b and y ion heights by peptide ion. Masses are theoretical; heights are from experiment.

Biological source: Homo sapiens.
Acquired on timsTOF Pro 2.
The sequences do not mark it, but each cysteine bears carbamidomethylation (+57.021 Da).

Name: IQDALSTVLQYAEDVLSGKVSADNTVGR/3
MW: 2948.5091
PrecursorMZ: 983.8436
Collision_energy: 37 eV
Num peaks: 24
242.150 817 b2
357.177 528 b3
428.214 547 b4
541.298 999 b5
546.299 202 y5
595.810 240 y12++
628.330 125 b6
661.326 202 y6
729.378 96 b7
819.396 596 y8
828.446 96 b8
859.439 403 y17++
940.971 365 y18++
941.530 96 b9
1005.000 653 y19++
1061.542 653 y20++
1069.589 230 b10
1111.077 423 y21++
1161.600 432 y22++
1190.612 96 y12
1205.116 403 y23++
1261.658 106 y24++
1354.691 720 y26++
1432.732 240 b13

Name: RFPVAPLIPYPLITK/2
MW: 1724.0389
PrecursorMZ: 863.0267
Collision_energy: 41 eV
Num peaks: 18
248.160 202 y2
304.177 440 b2
361.245 999 y3
474.329 92 y4
500.298 110 b4
571.335 486 b5
571.381 669 y5
734.445 92 y6
781.472 458 b7
831.497 412 y7
894.556 806 b8
944.582 183 y8
991.609 385 b9
1154.672 385 b10
1154.718 192 y10
1364.809 92 b12
1421.877 302 y13
1578.941 394 b14

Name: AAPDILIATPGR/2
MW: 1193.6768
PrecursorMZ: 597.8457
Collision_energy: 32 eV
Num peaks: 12
329.193 241 y3
430.241 103 y4
468.245 202 b5
501.278 664 y5
581.329 157 b6
614.362 999 y6
727.446 428 y7
840.530 359 y8
955.557 172 y9
963.551 54 b10
1052.610 241 y10
1123.647 113 y11

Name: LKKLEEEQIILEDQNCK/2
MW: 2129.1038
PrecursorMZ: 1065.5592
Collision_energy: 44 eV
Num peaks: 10
370.281 820 b3
421.186 999 y3
483.365 464 b4
664.272 196 y5
793.315 945 y6
906.399 178 y7
998.552 446 b8
1111.636 553 b9
1224.720 375 b10
1518.710 375 y12

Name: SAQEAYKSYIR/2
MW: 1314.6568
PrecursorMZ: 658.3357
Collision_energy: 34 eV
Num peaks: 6
287.135 640 b3
487.215 999 b5
538.298 538 y4
666.393 666 y5
900.494 589 y7
1029.536 794 y8

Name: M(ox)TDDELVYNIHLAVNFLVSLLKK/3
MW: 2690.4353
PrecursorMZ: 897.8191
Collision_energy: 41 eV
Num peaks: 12
249.090 861 b2
479.144 827 b4
501.376 190 y4
588.408 172 y5
608.187 861 b5
721.271 999 b6
1042.635 982 y18++
1061.672 586 y9
1107.156 396 y19++
1160.740 431 y10
1164.670 379 y20++
1222.183 758 y21++

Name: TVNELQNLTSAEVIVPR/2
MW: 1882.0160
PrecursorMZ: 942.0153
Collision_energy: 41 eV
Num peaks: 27
201.123 696 b2
272.172 509 y2
315.166 327 b3
371.240 999 y3
444.209 448 b4
484.324 272 y4
557.293 497 b5
583.393 509 y5
685.352 145 b6
712.435 127 y6
783.472 170 y7
799.394 218 b7
870.504 351 y8
912.479 285 b8
971.552 260 y9
1013.526 133 b9
1084.636 176 y10
1171.595 170 b11
1198.679 164 y11
1300.638 133 b12
1326.738 139 y12
1399.706 279 b13
1439.822 61 y13
1512.790 133 b14
1568.864 73 y14
1611.859 73 b15
1682.907 151 y15